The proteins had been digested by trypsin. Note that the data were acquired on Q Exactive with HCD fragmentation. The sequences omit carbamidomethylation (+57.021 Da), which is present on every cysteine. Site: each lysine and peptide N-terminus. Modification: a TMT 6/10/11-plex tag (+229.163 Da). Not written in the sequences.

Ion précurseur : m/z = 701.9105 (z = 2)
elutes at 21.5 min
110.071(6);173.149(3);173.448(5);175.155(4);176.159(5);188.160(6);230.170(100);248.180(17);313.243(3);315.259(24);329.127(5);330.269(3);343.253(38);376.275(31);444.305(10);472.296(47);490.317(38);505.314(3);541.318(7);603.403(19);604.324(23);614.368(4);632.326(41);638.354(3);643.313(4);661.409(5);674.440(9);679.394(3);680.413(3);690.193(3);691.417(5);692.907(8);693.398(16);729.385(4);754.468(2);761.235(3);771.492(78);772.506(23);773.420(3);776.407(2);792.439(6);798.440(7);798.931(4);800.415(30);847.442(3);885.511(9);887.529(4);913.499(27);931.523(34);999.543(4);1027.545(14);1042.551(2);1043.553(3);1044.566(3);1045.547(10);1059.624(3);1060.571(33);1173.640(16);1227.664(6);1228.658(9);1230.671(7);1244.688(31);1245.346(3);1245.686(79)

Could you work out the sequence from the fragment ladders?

Since the precursor at m/z 701.9105 has charge 2+, its neutral mass is 1401.806 Da.

y series, C-terminal end first, starting from the mass of water plus a proton (19.018):
y1 376.275: +357.257 = K(+229.16)
y2 490.317: +114.042 = N
y3 603.403: +113.086 = L/I
y4 674.440: +71.037 = A
y5 771.492: +97.052 = P
y6 931.523: +160.031 = C(+57.02)
y7 1060.571: +129.048 = E
Step from the last y ion to MH+: 342.24 = L/I with the terminal +229.16

Start at 1.007 (a proton) and follow the b series from the N-terminus:
b1 343.253: +342.246 = L/I with the terminal +229.16
b2 472.296: +129.043 = E
b3 632.326: +160.030 = C(+57.02)
b4 729.385: +97.059 = P
b5 800.415: +71.030 = A
b6 913.499: +113.084 = L/I
b7 1027.545: +114.046 = N
The last b ion falls 357.26 short of MH+ minus water, which corresponds to K(+229.16)

For the matched peptide, LECPAINK, the calculated mass is 1401.806 Da. Note that the steps do not separate L from I.

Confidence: near certain
Ion assignments: y1 (376.28) | y2 (490.32) | y3 (603.40) | y4 (674.44) | y5 (771.49) | y6 (931.52) | y7 (1060.57) | b1 (343.25) | b2 (472.30) | b3 (632.33) | b4 (729.39) | b5 (800.42) | b6 (913.50) | b7 (1027.55) | y5-NH3 (754.47) | y7-H2O (1042.55) | a1 (315.26) | a2 (444.31) | a6 (885.51) | a7 (999.54) | precursor-H2O^2 (692.91) | precursor-NH3^2 (693.40) | int CPA (329.13) | whole tag (230.17) | y7-H2O M+1 (1043.55)